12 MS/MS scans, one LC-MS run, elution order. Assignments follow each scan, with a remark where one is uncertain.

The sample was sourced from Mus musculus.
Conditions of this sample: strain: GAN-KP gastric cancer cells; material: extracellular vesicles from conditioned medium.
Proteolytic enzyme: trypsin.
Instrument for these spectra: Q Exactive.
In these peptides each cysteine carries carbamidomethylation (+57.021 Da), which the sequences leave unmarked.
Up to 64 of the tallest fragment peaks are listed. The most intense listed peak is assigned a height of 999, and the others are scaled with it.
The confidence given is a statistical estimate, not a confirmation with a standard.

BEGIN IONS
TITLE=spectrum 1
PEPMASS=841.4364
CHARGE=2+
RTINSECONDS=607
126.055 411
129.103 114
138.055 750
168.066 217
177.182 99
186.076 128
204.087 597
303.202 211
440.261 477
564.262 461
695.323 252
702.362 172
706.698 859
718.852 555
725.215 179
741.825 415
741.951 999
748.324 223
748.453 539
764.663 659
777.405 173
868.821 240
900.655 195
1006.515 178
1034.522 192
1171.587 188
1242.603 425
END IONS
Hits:
#1 NMATRPYSIHAHGVK (confidence 90%)
PTMs: none
Error: +3.8 ppm
Neutral mass: 1680.858 Da
Fragment ions: 129.103 is y1-H2O | 303.202 is y3 | 440.261 is y4 | 718.852 is b13^2+ | 1006.515 is a9 | 1034.522 is b9 | 1171.587 is b10 | 1242.603 is b11

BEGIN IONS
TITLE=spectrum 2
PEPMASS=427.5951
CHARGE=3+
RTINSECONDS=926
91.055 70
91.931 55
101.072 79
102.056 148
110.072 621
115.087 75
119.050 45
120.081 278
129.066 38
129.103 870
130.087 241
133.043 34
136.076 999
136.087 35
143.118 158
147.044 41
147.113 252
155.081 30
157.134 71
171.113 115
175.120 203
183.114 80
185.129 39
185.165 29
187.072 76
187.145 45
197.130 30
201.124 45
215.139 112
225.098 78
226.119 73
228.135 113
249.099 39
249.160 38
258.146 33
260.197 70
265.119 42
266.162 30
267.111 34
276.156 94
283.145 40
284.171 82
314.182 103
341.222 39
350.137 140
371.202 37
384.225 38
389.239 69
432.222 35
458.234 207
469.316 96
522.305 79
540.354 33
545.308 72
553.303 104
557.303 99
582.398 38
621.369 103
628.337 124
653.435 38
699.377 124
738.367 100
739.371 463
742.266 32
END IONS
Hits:
#1 LKGAVLAAVSSHK (confidence 99%)
PTMs: none
Error: +1.8 ppm
Neutral mass: 1279.763 Da
Fragment ions: 110.072 is imm H | 129.103 is y1-H2O | 130.087 is y1-NH3 | 147.113 is y1 | 228.135 is internal GAV | 258.146 is internal AVS | 266.162 is y2-H2O | 284.171 is y2 | 371.202 is y3 | 458.234 is y4 | 469.316 is b5 | 557.303 is y5 | 582.398 is b6 | 628.337 is y6 | 653.435 is b7 | 699.377 is y7

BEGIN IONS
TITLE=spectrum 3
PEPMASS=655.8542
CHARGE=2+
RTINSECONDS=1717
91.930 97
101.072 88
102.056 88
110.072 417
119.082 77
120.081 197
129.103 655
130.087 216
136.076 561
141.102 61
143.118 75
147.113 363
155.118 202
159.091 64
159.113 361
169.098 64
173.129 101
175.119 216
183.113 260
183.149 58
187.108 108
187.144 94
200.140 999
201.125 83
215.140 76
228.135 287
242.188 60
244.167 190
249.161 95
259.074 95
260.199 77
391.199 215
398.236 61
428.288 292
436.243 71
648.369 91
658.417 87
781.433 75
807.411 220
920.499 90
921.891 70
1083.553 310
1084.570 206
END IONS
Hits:
#1 NIYLNSGLTSTK (confidence 90%)
PTMs: none
Error: +4.6 ppm
Neutral mass: 1309.694 Da
Fragment ions: 129.103 is y1-H2O | 130.087 is y1-NH3 | 136.076 is imm Y | 147.113 is y1 | 187.144 is internal LT-CO | 200.140 is a2 | 215.140 is internal LT | 228.135 is b2 | 391.199 is b3 | 436.243 is y4 | 807.411 is y8 | 920.499 is y9 | 1083.553 is y10

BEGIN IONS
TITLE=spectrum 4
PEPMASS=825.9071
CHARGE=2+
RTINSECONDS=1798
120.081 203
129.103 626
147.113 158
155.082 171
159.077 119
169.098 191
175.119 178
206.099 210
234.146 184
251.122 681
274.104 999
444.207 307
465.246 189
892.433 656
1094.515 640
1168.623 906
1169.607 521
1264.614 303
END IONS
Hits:
#1 SADIGIAMGQTGTDVSK (confidence 99%)
PTMs: none
Error: +4.0 ppm
Neutral mass: 1649.800 Da
Fragment ions: 129.103 is y1-H2O | 147.113 is y1 | 159.077 is b2 | 234.146 is y2 | 274.104 is b3 | 444.207 is b5 | 892.433 is y9 | 1094.515 is y11 | 1264.614 is y13

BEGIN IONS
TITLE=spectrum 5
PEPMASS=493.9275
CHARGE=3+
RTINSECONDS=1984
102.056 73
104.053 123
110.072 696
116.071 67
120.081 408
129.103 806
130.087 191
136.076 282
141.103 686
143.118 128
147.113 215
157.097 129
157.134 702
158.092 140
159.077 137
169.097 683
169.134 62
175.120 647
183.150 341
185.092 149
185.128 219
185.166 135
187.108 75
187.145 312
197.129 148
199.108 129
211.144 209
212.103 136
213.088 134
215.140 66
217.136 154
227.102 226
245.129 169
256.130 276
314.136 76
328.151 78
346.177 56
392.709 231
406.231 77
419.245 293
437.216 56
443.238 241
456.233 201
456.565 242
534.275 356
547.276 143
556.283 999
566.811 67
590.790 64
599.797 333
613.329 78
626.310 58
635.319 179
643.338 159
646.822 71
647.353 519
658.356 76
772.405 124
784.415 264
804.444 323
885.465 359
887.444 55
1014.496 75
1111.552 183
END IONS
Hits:
#1 LPASPETHLDMLR (confidence 99%)
PTMs: none
Error: +3.7 ppm
Neutral mass: 1478.761 Da
Fragment ions: 102.056 is imm E | 104.053 is imm M | 110.072 is imm H | 141.103 is internal PA-CO | 157.097 is internal SP-CO | 158.092 is y1-NH3 | 159.077 is internal AS | 169.097 is internal PA | 175.120 is y1 | 183.150 is a2 | 185.092 is internal SP | 199.108 is internal PE-CO | 211.144 is b2 | 227.102 is internal PE | 256.130 is internal PAS | 314.136 is internal SPE | 328.151 is internal PET | 392.709 is y6^2+ | 419.245 is y3 | 443.238 is y7^2+ | 456.233 is y12^3+ | 456.565 is y12^3+ iso1 | 534.275 is y4 | 547.276 is y9-H2O^2+ | 556.283 is y9^2+ | 590.790 is y10-H2O^2+ | 599.797 is y10^2+ | 626.310 is y11-H2O^2+ | 635.319 is y11^2+ | 647.353 is y5 | 784.415 is y6 | 885.465 is y7 | 1014.496 is y8 | 1111.552 is y9

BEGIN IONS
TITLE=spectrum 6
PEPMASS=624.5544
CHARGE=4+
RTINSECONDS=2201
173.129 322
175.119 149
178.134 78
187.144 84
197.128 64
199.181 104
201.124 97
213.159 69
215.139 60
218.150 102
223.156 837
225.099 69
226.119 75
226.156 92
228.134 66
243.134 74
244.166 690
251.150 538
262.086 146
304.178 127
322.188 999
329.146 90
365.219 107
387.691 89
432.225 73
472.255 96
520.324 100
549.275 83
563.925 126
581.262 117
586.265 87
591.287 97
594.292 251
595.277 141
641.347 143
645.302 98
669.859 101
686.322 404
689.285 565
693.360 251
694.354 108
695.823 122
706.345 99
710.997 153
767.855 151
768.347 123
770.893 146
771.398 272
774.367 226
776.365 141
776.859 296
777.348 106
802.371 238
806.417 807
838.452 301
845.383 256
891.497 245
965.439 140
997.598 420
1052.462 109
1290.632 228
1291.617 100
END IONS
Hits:
#1 ASDRDSGIYSHVTYHIVNDFAK (confidence 90%)
PTMs: none
Error: +0.3 ppm
Neutral mass: 2494.188 Da
Fragment ions: 201.124 is y2-NH3 | 218.150 is y2 | 329.146 is internal VND | 365.219 is y3 | 472.255 is y8^2+ | 563.925 is b15^3+ | 586.265 is b11-H2O^2+ | 594.292 is y5 | 686.322 is b13-H2O^2+ | 689.285 is b7 | 693.360 is y6 | 710.997 is b19^3+ | 767.855 is b14-H2O^2+ | 768.347 is b14-NH3^2+ | 776.859 is b14^2+ | 802.371 is b8 | 845.383 is b15^2+ | 965.439 is b9 | 1052.462 is b10

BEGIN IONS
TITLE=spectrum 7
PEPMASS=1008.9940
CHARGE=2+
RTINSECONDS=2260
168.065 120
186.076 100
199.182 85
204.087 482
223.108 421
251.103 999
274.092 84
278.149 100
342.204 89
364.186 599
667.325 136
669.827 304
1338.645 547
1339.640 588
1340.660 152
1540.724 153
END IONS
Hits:
#1 SYLIDSPPTYNVHYGYK (confidence 90%)
PTMs: none
Error: +5.2 ppm
Neutral mass: 2015.973 Da
Fragment ions: 223.108 is a2 | 251.103 is b2 | 342.204 is internal LID | 364.186 is b3 | 667.325 is y5 | 669.827 is y11^2+ | 1338.645 is y11 | 1339.640 is y11 iso1 | 1540.724 is y13

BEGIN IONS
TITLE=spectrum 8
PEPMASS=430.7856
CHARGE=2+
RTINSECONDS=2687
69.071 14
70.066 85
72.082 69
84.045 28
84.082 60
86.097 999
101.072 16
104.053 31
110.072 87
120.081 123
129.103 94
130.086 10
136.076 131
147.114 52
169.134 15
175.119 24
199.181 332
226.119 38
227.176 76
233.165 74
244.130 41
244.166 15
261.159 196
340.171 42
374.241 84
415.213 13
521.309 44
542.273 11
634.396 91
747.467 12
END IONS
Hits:
#1 LILFLNK (confidence 50%)
#2 IILFLNK (confidence 50%)
Neutral mass: 859.557 Da
Fragment ions, taking the likeliest candidate: 84.082 is imm K-NH3 | 86.097 is imm L/I | 120.081 is imm F | 129.103 is y1-H2O | 130.086 is y1-NH3 | 147.114 is y1 | 199.181 is a2 | 227.176 is b2 | 244.130 is y2-NH3 | 261.159 is y2 | 374.241 is y3 | 521.309 is y4 | 634.396 is y5 | 747.467 is y6

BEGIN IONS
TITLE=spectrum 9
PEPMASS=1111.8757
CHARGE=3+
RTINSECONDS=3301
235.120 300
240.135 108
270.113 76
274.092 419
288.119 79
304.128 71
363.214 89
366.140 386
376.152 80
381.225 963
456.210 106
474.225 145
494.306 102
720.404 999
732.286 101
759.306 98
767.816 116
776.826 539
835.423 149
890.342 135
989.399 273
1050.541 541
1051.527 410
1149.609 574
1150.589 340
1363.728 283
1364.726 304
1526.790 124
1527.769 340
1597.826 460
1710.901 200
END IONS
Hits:
#1 VSATDADDDVNTYNAAIAYTIVSQDPELPHK (confidence 90%)
PTMs: none
Error: +11.0 ppm
Neutral mass: 3332.605 Da
Fragment ions: 235.120 is internal PH | 240.135 is b3-H2O | 288.119 is internal ATD | 363.214 is y3-H2O | 381.225 is y3 | 456.210 is b5-H2O | 474.225 is b5 | 494.306 is y4 | 720.404 is y6 | 835.423 is y7 | 890.342 is b9 | 989.399 is b10 | 1050.541 is y9 | 1149.609 is y10 | 1363.728 is y12 | 1364.726 is y12 iso1 | 1526.790 is y13 | 1597.826 is y14 | 1710.901 is y15

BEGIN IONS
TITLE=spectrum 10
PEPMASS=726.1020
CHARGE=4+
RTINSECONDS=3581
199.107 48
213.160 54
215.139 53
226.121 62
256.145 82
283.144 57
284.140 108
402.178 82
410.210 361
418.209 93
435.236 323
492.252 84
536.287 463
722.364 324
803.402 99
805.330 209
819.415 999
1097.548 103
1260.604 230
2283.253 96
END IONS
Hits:
#1 SGAWCKDPLQAADKIYFMPWTPYR (confidence 90%)
PTMs: only the fixed ones
Error: +0.4 ppm
Neutral mass: 2900.379 Da
Fragment ions: 199.107 is internal TP | 256.145 is internal PW-CO | 284.140 is internal PW | 402.178 is b4 | 410.210 is y6^2+ | 418.209 is y3-NH3 | 435.236 is y3 | 536.287 is y4 | 722.364 is y5 | 805.330 is b7 | 819.415 is y6 | 1097.548 is y18-H2O^2+

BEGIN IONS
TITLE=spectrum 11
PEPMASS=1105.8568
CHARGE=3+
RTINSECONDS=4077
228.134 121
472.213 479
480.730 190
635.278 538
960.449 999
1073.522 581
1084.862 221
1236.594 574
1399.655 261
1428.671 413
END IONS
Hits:
#1 RAEDYPIDLYYLM(ox)DLSYSMKDDLENVK (confidence 70%)
#2 RAEDYPIDLYYLMDLSYSM(ox)KDDLENVK (confidence 15%)
Neutral mass: 3314.549 Da
Fragment ions, taking the likeliest candidate: 472.213 is b4 | 480.730 is b8^2+ | 635.278 is b5 | 960.449 is b8 | 1073.522 is b9 | 1236.594 is b10 | 1399.655 is b11 | 1428.671 is y12

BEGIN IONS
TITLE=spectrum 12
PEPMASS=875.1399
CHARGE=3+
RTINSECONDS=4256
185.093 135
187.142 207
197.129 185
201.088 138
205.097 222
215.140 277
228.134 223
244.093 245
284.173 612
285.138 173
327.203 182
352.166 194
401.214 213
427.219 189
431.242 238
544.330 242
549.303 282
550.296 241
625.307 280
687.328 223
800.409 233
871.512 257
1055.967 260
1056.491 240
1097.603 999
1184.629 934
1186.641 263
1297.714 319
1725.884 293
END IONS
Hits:
#1 LTGSDVNLVAENLLSPEDIVLFHK (confidence 90%)
PTMs: none
Error: +2.8 ppm
Neutral mass: 2622.398 Da
Fragment ions: 185.093 is internal SP | 187.142 is a2 | 197.129 is b2-H2O | 201.088 is internal AE | 215.140 is b2 | 228.134 is internal NL | 244.093 is internal EN | 284.173 is y2 | 285.138 is internal FH | 327.203 is internal VNL | 427.219 is internal LSPE | 431.242 is y3 | 544.330 is y4 | 549.303 is y9^2+ | 687.328 is b7 | 800.409 is b8 | 871.512 is y7 | 1097.603 is y9 | 1184.629 is y10 | 1297.714 is y11